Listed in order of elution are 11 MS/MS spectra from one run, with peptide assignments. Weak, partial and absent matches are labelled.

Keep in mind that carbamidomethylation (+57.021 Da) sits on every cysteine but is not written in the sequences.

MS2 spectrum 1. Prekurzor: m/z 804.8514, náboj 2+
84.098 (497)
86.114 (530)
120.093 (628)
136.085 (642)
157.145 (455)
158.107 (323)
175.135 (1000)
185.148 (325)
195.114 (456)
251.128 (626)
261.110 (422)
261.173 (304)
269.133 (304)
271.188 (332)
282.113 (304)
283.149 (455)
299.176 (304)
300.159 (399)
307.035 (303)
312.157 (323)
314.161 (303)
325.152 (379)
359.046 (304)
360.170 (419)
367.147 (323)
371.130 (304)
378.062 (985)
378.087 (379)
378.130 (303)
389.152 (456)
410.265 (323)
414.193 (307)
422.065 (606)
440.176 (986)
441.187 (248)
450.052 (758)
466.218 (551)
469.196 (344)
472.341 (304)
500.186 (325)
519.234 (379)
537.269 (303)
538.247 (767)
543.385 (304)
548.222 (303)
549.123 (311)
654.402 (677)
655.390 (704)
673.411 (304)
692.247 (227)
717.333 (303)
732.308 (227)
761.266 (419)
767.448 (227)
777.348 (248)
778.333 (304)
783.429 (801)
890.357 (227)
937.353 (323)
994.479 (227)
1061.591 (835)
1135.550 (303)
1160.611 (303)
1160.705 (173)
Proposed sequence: unassigned

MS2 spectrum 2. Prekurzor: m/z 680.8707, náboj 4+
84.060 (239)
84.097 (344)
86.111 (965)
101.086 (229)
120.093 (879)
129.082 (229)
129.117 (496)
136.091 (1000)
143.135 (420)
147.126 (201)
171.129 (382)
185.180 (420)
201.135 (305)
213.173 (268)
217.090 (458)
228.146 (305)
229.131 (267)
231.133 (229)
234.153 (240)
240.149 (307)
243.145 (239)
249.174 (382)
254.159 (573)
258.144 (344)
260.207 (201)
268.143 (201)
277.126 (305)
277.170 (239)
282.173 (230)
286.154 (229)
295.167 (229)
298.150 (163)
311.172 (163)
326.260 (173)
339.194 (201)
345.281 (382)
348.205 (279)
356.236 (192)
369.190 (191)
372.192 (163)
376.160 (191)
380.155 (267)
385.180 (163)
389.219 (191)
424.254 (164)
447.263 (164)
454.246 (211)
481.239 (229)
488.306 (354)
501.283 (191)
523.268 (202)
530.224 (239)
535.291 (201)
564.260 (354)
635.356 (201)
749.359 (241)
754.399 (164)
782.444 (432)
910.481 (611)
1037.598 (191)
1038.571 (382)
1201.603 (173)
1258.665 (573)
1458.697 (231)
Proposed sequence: TDYLAVMQGLGLTVGYKQFFGQKR
How sure: 0.90
PTMs: none
Theoretical neutral mass: 2719.4156 Da
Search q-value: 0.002
Interpreted peaks:
84.060 (239) ?
84.097 (344) ?
86.111 (965) ?
101.086 (229) ?
120.093 (879) ?
129.082 (229) ?
129.117 (496) ?
136.091 (1000) ?
143.135 (420) ?
147.126 (201) ?
171.129 (382) ?
185.180 (420) ?
201.135 (305) ?
213.173 (268) ?
217.090 (458) b2
228.146 (305) ?
229.131 (267) ?
231.133 (229) ?
234.153 (240) ?
240.149 (307) ?
243.145 (239) ?
249.174 (382) ?
254.159 (573) ?
258.144 (344) ?
260.207 (201) ?
268.143 (201) ?
277.126 (305) ?
277.170 (239) ?
282.173 (230) ?
286.154 (229) ?
295.167 (229) ?
298.150 (163) ?
311.172 (163) ?
326.260 (173) ?
339.194 (201) ?
345.281 (382) ?
348.205 (279) ?
356.236 (192) ?
369.190 (191) ?
372.192 (163) ?
376.160 (191) ?
380.155 (267) b3
385.180 (163) ?
389.219 (191) ?
424.254 (164) ?
447.263 (164) ?
454.246 (211) ?
481.239 (229) ?
488.306 (354) y4
501.283 (191) ?
523.268 (202) ?
530.224 (239) ?
535.291 (201) ?
564.260 (354) b5
635.356 (201) y5
749.359 (241) ?
754.399 (164) ?
782.444 (432) y6
910.481 (611) y7
1037.598 (191) ?
1038.571 (382) y8
1201.603 (173) y9
1258.665 (573) y10
1458.697 (231) ?

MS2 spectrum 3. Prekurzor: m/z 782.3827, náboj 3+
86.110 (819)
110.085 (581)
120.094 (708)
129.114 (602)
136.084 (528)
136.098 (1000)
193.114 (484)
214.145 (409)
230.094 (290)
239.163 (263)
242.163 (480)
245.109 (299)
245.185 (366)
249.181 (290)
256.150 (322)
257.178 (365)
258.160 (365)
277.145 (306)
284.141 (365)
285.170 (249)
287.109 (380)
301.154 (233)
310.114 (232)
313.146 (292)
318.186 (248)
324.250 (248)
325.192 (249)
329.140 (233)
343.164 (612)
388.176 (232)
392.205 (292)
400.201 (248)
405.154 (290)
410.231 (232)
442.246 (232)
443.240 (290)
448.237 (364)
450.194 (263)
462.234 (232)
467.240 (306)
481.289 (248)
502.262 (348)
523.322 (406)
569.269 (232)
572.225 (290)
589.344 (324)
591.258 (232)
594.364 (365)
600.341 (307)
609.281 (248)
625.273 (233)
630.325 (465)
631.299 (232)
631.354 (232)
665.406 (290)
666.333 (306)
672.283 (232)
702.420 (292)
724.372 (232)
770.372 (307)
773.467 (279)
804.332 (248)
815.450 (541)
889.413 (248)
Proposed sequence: no reliable match

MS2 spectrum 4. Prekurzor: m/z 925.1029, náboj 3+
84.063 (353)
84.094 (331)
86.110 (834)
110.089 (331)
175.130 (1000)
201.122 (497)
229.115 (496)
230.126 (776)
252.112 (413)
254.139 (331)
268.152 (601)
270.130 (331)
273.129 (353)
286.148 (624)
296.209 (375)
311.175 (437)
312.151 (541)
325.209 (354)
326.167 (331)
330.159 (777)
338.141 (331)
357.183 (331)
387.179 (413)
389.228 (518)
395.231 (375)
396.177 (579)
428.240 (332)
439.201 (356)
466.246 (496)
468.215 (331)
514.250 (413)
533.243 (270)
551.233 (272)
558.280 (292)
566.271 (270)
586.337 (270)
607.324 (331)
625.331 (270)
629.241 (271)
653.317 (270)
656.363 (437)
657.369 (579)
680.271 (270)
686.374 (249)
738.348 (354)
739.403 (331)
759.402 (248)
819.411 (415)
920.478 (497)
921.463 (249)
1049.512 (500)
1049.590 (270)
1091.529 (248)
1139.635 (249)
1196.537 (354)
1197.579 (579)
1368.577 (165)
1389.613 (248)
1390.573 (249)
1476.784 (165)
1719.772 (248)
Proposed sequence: LGWFSWFNMM[+15.9949]LFSWFKSSHYR
How sure: 0.35
Other candidates: LGWFSWFNM[+15.9949]MLFSWFKSSHYR (0.20)
Interpreted peaks, assuming the first:
84.063 (353) ?
84.094 (331) ?
86.110 (834) ?
110.089 (331) ?
175.130 (1000) ?
201.122 (497) ?
229.115 (496) ?
230.126 (776) ?
252.112 (413) ?
254.139 (331) ?
268.152 (601) ?
270.130 (331) ?
273.129 (353) y4-NH3++
286.148 (624) ?
296.209 (375) ?
311.175 (437) ?
312.151 (541) ?
325.209 (354) ?
326.167 (331) ?
330.159 (777) ?
338.141 (331) ?
357.183 (331) b3
387.179 (413) ?
389.228 (518) ?
395.231 (375) ?
396.177 (579) ?
428.240 (332) ?
439.201 (356) ?
466.246 (496) ?
468.215 (331) ?
514.250 (413) ?
533.243 (270) ?
551.233 (272) ?
558.280 (292) ?
566.271 (270) ?
586.337 (270) ?
607.324 (331) ?
625.331 (270) ?
629.241 (271) ?
653.317 (270) ?
656.363 (437) ?
657.369 (579) ?
680.271 (270) ?
686.374 (249) ?
738.348 (354) ?
739.403 (331) ?
759.402 (248) y6-H2O
819.411 (415) ?
920.478 (497) ?
921.463 (249) ?
1049.512 (500) ?
1049.590 (270) ?
1091.529 (248) ?
1139.635 (249) ?
1196.537 (354) ?
1197.579 (579) y9
1368.577 (165) ?
1389.613 (248) ?
1390.573 (249) ?
1476.784 (165) ?
1719.772 (248) ?

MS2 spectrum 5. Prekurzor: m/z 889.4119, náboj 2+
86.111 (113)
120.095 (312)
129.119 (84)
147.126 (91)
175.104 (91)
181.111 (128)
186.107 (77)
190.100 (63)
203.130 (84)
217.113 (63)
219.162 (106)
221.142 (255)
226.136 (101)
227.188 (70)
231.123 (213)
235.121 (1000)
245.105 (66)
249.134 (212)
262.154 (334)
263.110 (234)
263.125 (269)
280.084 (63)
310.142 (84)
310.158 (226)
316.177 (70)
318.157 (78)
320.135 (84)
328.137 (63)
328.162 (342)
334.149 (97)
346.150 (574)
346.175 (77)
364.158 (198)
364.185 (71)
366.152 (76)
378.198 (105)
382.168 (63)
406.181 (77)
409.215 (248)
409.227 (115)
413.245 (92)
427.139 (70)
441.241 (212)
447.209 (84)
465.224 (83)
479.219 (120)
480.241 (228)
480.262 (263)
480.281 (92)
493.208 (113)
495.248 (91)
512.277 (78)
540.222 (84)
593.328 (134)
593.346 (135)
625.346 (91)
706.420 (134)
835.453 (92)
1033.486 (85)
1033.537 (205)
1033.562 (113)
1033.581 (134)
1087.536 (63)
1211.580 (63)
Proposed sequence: none found

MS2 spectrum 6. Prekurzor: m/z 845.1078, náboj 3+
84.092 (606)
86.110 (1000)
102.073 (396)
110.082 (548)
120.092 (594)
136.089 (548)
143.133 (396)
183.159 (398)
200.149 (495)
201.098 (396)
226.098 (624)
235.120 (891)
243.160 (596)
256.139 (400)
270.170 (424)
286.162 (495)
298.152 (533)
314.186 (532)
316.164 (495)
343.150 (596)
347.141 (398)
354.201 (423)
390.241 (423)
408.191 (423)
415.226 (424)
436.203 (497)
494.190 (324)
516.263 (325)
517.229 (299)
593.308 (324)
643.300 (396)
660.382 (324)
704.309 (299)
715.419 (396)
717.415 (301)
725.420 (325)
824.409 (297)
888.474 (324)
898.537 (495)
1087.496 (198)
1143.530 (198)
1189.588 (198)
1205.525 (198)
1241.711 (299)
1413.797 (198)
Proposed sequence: none found

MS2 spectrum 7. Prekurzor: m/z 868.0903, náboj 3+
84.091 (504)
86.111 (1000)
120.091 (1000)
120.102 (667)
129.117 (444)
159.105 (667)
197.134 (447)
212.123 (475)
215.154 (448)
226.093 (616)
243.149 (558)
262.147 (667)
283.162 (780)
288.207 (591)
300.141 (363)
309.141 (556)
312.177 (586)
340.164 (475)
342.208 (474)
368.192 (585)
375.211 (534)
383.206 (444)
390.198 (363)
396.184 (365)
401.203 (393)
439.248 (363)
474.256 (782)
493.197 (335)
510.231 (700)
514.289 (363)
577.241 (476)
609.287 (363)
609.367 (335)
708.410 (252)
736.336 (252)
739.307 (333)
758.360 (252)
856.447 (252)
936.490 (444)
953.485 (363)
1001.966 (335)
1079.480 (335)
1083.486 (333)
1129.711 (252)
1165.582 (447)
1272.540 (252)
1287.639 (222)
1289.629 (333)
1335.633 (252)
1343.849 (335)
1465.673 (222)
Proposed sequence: unassigned

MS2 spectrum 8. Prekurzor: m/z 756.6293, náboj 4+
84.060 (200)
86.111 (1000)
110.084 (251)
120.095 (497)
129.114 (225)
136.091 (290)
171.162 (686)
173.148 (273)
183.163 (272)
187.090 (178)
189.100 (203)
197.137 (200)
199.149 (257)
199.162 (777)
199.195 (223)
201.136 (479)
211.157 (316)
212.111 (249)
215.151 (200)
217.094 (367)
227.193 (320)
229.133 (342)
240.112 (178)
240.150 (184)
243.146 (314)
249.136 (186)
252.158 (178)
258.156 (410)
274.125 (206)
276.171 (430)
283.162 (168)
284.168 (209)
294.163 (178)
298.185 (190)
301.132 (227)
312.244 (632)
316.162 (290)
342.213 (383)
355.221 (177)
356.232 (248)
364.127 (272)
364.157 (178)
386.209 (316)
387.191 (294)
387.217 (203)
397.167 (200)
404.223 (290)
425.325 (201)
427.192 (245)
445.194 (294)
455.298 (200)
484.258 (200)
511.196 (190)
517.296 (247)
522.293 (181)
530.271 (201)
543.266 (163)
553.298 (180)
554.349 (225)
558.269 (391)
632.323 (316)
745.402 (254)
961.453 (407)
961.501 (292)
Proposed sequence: not identified

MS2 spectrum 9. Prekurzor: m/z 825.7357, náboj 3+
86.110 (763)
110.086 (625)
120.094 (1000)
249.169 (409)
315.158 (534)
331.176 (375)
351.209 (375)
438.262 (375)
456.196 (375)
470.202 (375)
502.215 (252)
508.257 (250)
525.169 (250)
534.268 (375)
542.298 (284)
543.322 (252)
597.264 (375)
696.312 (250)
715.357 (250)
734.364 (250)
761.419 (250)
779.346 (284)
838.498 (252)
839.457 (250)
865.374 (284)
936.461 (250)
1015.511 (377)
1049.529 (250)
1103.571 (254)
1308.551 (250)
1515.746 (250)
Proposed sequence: no reliable match

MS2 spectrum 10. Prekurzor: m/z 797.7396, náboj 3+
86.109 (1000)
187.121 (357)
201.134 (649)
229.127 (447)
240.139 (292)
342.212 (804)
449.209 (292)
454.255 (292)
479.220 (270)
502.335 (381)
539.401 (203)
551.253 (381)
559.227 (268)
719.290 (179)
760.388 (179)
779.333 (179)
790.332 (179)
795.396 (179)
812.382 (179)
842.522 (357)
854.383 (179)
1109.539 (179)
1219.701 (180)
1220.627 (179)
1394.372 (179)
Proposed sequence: none found

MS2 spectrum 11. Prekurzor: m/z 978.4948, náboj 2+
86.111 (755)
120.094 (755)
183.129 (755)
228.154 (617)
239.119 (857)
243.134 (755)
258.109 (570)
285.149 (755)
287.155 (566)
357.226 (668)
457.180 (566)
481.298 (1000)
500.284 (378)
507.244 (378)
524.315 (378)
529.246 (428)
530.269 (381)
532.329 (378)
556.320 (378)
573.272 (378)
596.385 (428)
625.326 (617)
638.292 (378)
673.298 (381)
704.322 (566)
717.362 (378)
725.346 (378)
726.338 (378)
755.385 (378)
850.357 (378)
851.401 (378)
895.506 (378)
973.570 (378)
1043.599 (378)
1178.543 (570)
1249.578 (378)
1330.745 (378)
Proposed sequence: unidentified

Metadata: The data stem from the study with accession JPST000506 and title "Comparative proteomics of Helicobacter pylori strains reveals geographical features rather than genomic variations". Digestion was done with trypsin.